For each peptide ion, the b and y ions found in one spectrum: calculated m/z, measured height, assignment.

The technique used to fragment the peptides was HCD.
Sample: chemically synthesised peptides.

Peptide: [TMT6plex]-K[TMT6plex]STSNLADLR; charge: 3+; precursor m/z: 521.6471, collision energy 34
175.119(70) y(1)
288.203(910) y(2)
294.218(20) b(1)++
337.734(10) b(2)++
388.258(20) b(3)++
431.774(20) b(4)++
488.795(100) b(5)++
545.337(80) b(6)++
580.856(60) b(7)++
638.369(1000) b(8)++
694.911(10) b(9)++

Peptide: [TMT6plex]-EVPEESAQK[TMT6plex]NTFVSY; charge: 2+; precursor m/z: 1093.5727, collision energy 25
359.213(170) b(1)
458.281(540) b(2)
684.377(50) b(4)
728.906(100) b(9)++
785.927(120) b(10)++
813.419(90) b(5)
836.451(170) b(11)++
864.936(60) y(13)++
909.986(470) b(12)++
914.470(70) y(14)++
959.520(1000) b(13)++
971.488(40) b(7)
1003.036(570) b(14)++
1099.547(40) b(8)
1215.657(40) y(8)
1373.726(70) y(10)
1502.769(50) y(11)
1728.864(260) y(13)

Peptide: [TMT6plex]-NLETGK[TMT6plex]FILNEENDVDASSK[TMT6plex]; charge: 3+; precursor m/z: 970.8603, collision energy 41
344.213(1000) b(1)
376.276(610) y(1)
457.297(310) b(2)
463.308(460) y(2)
550.340(480) y(3)
551.337(580) b(6)++
586.340(470) b(3)
621.377(990) y(4)
624.871(710) b(7)++
681.413(400) b(8)++
687.387(140) b(4)
736.404(450) y(5)
737.955(150) b(9)++
744.409(140) b(5)
794.977(130) b(10)++
835.472(250) y(6)
859.498(80) b(11)++
950.499(70) y(7)
1038.554(50) b(14)++
1101.667(80) b(6)
1193.585(50) y(9)
1248.735(60) b(7)

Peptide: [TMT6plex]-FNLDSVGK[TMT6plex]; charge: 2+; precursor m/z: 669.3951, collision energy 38
376.276(390) y(1)
377.239(710) b(1)
433.297(1000) y(2)
491.282(720) b(2)
532.366(240) y(3)
604.366(170) b(3)
619.398(820) y(4)
719.393(860) b(4)
734.425(290) y(5)
806.425(340) b(5)
847.509(120) y(6)
905.493(150) b(6)
961.552(170) y(7)

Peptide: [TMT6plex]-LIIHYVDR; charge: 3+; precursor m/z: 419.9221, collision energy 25
175.119(180) y(1)
276.642(30) y(4)++
290.146(50) y(2)
343.254(70) b(1)
345.172(440) y(5)++
353.744(570) b(4)++
389.214(340) y(3)
401.714(20) y(6)++
435.276(110) b(5)++
456.338(430) b(2)
458.256(10) y(7)++
484.810(20) b(6)++
542.324(130) b(7)++
552.278(1000) y(4)
569.422(890) b(3)
689.337(170) y(5)
706.481(70) b(4)

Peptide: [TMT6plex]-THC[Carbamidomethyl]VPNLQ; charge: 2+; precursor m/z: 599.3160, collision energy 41
147.076(450) y(1)
260.160(240) y(2)
331.218(200) b(1)
364.192(290) b(4)++
374.203(20) y(3)
412.718(20) b(5)++
468.277(590) b(2)
469.739(60) b(6)++
471.256(110) y(4)
526.281(10) b(7)++
628.307(1000) b(3)
727.376(480) b(4)
938.472(80) b(6)

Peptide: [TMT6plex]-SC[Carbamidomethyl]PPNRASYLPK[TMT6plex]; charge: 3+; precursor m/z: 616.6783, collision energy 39
237.168(105) y(2)++
293.710(12) y(3)++
317.202(256) b(1)
376.276(384) y(1)
471.245(186) b(6)++
473.328(1000) y(2)
477.233(523) b(2)
506.763(12) b(7)++
532.327(23) y(7)++
550.279(58) b(8)++
574.286(47) b(3)
586.413(105) y(3)
631.811(128) b(9)++
637.875(35) y(9)++
686.401(186) y(10)++
688.353(128) b(10)++
736.880(23) b(11)++
749.476(47) y(4)
766.416(58) y(11)++
785.381(58) b(5)
836.508(58) y(5)
907.545(58) y(6)
1375.699(35) b(10)

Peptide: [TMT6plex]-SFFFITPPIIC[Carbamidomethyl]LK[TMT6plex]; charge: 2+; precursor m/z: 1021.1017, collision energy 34
317.202(260) b(1)
376.276(430) y(1)
464.271(360) b(2)
489.360(200) y(2)
535.336(140) y(7)++
611.339(660) b(3)
649.390(260) y(3)
758.407(1000) b(4)
762.474(180) y(4)
871.492(740) b(5)
875.559(40) y(5)
972.539(860) b(6)
1069.664(880) y(7)
1170.712(310) y(8)
1279.729(40) b(9)
1283.796(90) y(9)
1392.813(30) b(10)
1430.864(70) y(10)

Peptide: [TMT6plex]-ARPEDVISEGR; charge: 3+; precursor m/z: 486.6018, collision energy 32
175.119(130) y(1)
229.158(110) b(2)++
232.140(670) y(2)
281.153(20) y(5)++
301.207(10) b(1)
342.206(130) b(4)++
361.183(40) y(3)
399.719(1000) b(5)++
448.215(360) y(4)
457.308(30) b(2)
501.249(30) y(9)++
505.795(220) b(7)++
549.311(230) b(8)++
561.299(300) y(5)
613.833(640) b(9)++
642.343(190) b(10)++
660.367(440) y(6)
775.394(120) y(7)
798.431(30) b(5)
897.499(30) b(6)
904.437(20) y(8)
1001.490(80) y(9)
1010.583(20) b(7)
1097.615(10) b(8)

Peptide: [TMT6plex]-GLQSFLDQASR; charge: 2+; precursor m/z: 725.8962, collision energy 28
175.119(120) y(1)
262.151(30) y(2)
287.192(60) b(1)
333.188(60) y(3)
400.276(120) b(2)
461.247(1000) y(4)
528.334(130) b(3)
576.274(40) y(5)
615.366(70) b(4)
689.358(30) y(6)
762.435(110) b(5)
836.426(30) y(7)
875.519(80) b(6)
923.458(80) y(8)
990.546(600) b(7)
1051.517(60) y(9)
1118.604(50) b(8)
1189.641(50) b(9)
1276.673(50) b(10)

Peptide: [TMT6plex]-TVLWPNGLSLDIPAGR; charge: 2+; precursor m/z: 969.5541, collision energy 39
175.119(90) y(1)
232.140(30) y(2)
303.178(10) y(3)
331.218(390) b(1)
400.230(320) y(4)
430.286(620) b(2)
513.314(1000) y(5)
543.370(860) b(3)
628.341(40) y(6)
729.450(270) b(4)
741.425(10) y(7)
828.457(30) y(8)
940.545(10) b(6)
941.541(10) y(9)
997.567(20) b(7)
998.563(30) y(10)
1110.651(10) b(8)
1112.606(20) y(11)
1209.659(270) y(12)
1395.738(70) y(13)
1425.794(30) b(11)
1508.822(30) y(14)